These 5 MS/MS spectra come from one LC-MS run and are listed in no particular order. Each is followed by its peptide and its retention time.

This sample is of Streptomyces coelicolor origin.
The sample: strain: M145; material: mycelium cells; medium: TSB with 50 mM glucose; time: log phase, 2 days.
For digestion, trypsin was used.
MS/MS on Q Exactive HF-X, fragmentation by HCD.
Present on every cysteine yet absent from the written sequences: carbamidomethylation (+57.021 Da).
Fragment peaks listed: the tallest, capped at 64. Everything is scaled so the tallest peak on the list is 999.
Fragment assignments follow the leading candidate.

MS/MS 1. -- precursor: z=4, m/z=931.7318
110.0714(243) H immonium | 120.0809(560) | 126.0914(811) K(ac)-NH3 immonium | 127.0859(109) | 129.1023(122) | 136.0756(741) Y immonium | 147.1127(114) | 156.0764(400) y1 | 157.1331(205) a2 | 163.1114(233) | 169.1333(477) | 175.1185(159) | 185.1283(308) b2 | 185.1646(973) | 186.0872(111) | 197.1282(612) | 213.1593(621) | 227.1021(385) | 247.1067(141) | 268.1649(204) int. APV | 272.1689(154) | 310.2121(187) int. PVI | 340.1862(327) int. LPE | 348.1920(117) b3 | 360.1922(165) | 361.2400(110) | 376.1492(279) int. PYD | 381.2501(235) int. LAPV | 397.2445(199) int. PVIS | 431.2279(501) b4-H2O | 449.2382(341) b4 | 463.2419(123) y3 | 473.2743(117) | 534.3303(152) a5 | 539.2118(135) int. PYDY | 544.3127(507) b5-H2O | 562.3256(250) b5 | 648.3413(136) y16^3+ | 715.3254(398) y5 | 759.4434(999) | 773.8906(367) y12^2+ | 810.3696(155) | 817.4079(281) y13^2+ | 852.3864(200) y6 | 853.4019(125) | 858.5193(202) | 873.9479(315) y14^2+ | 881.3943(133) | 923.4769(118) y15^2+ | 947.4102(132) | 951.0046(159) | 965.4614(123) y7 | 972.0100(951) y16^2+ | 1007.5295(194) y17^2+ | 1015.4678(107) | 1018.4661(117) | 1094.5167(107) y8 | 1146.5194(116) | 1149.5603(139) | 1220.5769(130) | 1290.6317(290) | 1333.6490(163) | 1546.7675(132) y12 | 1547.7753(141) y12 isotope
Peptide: ALYTLPELPYDYSALAPVISPEIIELHHDK(ac)HH
Estimated confidence: secure
RT: 51.1 min

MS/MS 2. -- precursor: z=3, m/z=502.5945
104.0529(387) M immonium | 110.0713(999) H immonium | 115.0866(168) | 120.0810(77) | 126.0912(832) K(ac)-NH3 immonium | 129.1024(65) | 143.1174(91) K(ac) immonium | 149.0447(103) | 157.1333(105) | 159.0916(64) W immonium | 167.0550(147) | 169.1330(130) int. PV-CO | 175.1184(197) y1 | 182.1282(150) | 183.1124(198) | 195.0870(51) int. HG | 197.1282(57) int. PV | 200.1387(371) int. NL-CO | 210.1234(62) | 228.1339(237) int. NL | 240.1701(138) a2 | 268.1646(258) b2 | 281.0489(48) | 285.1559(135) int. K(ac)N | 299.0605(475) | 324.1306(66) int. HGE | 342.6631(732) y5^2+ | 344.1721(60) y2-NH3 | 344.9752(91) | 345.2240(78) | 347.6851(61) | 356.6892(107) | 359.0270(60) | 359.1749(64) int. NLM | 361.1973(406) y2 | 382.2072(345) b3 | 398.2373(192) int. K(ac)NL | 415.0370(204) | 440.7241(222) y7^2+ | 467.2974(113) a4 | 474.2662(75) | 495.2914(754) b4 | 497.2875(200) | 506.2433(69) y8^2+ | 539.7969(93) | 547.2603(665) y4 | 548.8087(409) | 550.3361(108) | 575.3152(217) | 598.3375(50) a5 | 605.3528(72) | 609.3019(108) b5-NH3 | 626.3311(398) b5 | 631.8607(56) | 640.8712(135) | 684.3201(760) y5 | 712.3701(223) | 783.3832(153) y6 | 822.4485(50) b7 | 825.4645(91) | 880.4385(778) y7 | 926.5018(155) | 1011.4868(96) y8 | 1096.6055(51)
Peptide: PK(ac)NLMPVHGEWR
Estimated confidence: secure
RT: 19.5 min

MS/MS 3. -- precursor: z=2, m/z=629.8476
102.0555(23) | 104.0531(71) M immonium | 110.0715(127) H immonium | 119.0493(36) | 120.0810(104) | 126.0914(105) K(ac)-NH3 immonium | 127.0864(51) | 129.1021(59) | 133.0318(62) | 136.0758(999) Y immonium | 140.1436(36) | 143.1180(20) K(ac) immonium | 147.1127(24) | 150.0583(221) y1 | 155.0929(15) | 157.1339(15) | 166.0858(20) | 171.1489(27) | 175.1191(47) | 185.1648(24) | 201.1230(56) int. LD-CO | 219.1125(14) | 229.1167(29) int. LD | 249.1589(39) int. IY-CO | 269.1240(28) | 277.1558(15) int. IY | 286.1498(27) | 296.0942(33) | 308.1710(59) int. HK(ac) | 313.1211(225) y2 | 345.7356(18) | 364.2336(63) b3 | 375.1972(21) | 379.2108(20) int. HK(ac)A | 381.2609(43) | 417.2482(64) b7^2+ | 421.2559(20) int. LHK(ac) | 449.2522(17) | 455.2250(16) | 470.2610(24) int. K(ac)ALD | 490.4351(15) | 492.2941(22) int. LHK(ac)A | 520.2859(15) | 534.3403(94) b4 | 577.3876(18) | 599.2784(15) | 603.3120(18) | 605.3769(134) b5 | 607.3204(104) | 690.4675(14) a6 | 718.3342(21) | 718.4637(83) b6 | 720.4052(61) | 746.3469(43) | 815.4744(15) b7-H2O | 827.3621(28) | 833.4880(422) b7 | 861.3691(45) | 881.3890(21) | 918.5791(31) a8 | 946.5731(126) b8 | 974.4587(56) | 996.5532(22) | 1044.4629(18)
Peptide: LLHK(ac)ALDIYM
Estimated confidence: secure
RT: 35.9 min

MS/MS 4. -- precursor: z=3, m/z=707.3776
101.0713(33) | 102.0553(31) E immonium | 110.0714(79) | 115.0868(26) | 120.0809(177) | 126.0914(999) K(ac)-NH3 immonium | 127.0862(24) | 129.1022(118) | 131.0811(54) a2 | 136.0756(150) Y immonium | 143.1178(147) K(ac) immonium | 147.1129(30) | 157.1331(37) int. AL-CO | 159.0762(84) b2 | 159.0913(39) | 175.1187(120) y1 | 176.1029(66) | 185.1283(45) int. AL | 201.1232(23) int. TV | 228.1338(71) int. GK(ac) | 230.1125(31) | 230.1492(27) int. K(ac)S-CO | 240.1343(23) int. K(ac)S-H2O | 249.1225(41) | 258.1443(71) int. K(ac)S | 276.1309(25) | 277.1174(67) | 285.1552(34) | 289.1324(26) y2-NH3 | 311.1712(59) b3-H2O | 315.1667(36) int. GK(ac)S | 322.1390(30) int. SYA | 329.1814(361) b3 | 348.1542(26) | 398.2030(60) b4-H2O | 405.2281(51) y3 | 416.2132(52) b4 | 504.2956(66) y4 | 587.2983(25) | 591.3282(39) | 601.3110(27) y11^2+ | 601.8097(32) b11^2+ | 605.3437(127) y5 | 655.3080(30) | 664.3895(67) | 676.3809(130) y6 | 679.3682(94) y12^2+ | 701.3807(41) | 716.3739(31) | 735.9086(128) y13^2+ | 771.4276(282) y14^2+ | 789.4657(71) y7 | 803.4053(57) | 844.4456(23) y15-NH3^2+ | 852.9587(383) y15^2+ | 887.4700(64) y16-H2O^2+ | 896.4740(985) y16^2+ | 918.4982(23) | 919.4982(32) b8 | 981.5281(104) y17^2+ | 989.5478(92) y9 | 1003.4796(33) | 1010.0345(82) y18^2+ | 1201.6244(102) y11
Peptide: TGK(ac)SYALRPDAELATVVMR
Estimated confidence: secure
RT: 33.0 min

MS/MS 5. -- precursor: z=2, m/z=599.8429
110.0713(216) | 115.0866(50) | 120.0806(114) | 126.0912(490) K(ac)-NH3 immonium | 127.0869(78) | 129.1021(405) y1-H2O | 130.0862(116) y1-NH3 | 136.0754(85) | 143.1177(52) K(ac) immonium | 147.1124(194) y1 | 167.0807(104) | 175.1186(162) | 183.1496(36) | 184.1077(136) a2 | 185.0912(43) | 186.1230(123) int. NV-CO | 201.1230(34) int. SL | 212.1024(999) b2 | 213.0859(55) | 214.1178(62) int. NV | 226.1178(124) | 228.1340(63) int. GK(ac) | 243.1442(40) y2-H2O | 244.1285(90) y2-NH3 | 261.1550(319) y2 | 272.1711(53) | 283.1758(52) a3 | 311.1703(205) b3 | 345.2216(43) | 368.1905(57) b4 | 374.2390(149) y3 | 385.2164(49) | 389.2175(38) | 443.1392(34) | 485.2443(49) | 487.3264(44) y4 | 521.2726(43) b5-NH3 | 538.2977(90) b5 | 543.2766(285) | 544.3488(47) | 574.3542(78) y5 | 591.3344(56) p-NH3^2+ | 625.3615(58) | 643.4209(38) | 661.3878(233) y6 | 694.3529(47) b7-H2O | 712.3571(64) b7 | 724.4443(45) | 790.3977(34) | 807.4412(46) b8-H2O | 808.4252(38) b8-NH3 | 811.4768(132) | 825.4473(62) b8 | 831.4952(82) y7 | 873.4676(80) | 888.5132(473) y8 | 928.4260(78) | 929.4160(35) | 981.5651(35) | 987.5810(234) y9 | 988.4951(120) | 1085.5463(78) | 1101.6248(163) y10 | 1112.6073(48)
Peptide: PNVGK(ac)SSLLNK
Estimated confidence: secure
RT: 13.7 min